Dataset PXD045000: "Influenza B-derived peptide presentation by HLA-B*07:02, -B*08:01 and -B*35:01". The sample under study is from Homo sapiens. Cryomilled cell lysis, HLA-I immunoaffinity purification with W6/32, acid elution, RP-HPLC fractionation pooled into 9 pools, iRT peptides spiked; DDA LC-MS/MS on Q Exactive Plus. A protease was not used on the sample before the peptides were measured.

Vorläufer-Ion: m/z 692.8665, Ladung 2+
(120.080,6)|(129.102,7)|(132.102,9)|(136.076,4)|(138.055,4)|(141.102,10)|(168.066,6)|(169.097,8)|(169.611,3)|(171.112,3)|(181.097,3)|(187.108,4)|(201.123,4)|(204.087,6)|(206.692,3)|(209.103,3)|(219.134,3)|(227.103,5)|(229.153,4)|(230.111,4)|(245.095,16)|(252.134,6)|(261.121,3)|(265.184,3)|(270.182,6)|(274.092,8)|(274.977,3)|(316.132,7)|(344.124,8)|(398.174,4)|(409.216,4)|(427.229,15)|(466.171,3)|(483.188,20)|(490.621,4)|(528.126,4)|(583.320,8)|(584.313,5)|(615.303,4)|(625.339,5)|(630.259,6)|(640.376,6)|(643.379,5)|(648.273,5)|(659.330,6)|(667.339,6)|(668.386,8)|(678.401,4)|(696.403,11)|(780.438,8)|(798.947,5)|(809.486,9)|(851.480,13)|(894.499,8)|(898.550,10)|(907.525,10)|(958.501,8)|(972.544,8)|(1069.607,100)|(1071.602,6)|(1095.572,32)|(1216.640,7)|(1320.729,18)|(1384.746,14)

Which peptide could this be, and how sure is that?
APM(+15.99)PYLIGVHASL
How sure: high
Alternatives: none

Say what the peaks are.
| m/z | ion |
|---|---|
| 132.102 | y1 |
| 136.076 | immonium Y |
| 141.102 | a2 |
| 169.097 | b2 |
| 171.112 | internal IG |
| 201.123 | y2-H2O |
| 209.103 | internal HA |
| 219.134 | y2 |
| 245.095 | internal PM(+15.99) |
| 252.134 | b3-CH4SO |
| 261.121 | internal PY |
| 270.182 | internal IGV |
| 316.132 | b3 |
| 409.216 | y4-H2O |
| 427.229 | y4 |
| 583.320 | y6 |
| 643.379 | internal PYLIGV |
| 696.403 | y7 |
| 809.486 | y8 |
| 958.501 | b9 |
| 972.544 | y9 |
| 1069.607 | y10 |
| 1095.572 | b10 |
| 1216.640 | y11 |

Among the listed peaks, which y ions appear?
y1, y2, y4, y6, y7, y8, y9, y10 and y11.

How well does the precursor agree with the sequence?
Error -2.6 ppm vs. calculated m/z 692.8683.